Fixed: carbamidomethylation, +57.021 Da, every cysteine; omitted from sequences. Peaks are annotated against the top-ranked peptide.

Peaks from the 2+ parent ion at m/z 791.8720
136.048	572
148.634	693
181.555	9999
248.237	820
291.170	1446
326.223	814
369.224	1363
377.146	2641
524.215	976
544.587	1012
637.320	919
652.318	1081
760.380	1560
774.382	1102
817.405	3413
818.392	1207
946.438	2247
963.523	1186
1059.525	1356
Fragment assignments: y3 = 369.224, b3 = 377.146, b4 = 524.215, y6 = 760.380, y7 = 817.405, y8 = 946.438, y9 = 1059.525
Sequence: NDFFLEGPFM(+15.99)PPR, very high
Modifications: oxidation on M10 | Chemical formula: C74H103N17O20S | Calculated mass: 1581.7286 Da | Mass error: +0.5 ppm | Measured neutral mass: 1581.729 Da | Order not shown by the fragments: N1-F3, P8-M10, P11-R13

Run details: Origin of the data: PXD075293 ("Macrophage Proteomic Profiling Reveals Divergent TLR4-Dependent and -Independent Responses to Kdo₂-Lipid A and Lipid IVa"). Biological source: Mus musculus. Recorded for this sample: strain: immortalized bone-marrow-derived macrophages (iBMDM); material: cells; genotype: wild type; treatment: Pam3CSK4 priming then transfected Kdo2-lipid A (double stimulation); time: 6 h priming then 24 h transfection. Digestion was done with trypsin. Instrument used: LTQ Orbitrap Elite. Fragmentation used: HCD.